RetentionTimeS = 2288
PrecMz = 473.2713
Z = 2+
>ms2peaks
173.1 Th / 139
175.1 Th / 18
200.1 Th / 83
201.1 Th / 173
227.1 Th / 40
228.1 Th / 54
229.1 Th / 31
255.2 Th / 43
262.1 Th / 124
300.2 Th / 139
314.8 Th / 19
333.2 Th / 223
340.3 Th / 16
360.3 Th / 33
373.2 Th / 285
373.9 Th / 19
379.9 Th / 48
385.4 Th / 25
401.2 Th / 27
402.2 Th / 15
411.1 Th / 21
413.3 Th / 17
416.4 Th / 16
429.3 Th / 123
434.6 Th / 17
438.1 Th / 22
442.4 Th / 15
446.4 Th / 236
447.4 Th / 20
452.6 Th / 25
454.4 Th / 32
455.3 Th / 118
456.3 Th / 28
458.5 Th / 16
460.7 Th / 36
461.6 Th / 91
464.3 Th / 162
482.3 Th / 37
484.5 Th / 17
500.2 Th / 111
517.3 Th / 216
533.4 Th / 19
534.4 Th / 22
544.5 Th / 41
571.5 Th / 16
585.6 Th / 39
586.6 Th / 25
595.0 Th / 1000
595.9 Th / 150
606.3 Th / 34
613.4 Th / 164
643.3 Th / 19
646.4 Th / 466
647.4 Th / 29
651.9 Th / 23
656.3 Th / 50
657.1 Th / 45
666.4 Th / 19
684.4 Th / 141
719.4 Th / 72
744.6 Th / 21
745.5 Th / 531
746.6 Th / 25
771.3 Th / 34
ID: SLVEAIASR
Match probability: 0.99
Mods: none
Elemental formula: C40H72N12O14
Calculated mass: 944.5291 Da
Mass error: -1.1 ppm
Intensity explained: 58%
Cleavages seen: 7 of 8
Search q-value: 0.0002
Observed mass: 944.528 Da
Assignments:
- 173.1: a2
- 175.1: y1
- 201.1: b2
- 262.1: y2
- 300.2: b3
- 333.2: y3
- 373.2: y7^2
- 401.2: a4
- 411.1: b4-18
- 429.3: b4
- 446.4: y4
- 447.4: y4+i
- 464.3: precursor-18^2
- 482.3: b5-18
- 500.2: b5
- 517.3: y5
- 613.4: b6
- 646.4: y6
- 647.4: y6+i
- 684.4: b7
- 745.5: y7
- 746.6: y7+i
- 771.3: b8

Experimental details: The proteins had been digested by trypsin. These are CID spectra acquired on LTQ Orbitrap Velos. Fragment m/z values are accurate only to about 0.5.